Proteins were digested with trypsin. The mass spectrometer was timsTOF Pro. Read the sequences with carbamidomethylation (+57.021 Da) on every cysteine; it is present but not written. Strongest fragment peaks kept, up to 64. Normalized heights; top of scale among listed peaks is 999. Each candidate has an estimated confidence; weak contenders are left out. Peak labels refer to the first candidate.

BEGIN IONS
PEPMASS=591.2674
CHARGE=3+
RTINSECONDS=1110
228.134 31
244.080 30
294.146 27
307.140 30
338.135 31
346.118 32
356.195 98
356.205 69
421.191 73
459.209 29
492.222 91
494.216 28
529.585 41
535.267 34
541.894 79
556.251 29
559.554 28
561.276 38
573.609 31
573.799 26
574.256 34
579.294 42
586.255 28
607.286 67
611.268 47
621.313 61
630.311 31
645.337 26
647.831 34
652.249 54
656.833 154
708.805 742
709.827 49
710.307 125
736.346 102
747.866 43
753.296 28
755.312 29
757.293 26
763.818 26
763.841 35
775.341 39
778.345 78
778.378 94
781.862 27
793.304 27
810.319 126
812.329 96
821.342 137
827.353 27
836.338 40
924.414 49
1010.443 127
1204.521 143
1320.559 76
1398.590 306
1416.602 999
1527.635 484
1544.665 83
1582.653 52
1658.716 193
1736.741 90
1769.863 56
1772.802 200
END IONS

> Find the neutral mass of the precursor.
Applying (m/z − 1.00728) × 3 yields 1770.780 Da.

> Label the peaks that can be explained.
307.140,y2
421.191,y3
492.222,y4
652.249,y5
753.296,y6
810.319,y7
1010.443,y9
574.256,y10^2
1204.521,y11
1416.602,y13
708.805,y13^2
1544.665,y14
1658.716,y15
228.134,b2
356.195,b3
793.304,y7-17
1398.590,y13-18
1527.635,y14-17
763.818,y14-18^2
821.342,y15-17^2
607.286,b6-18
346.118,internal-CAN

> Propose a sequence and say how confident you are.
  LNQPDGHSLGTCANCK (near certain)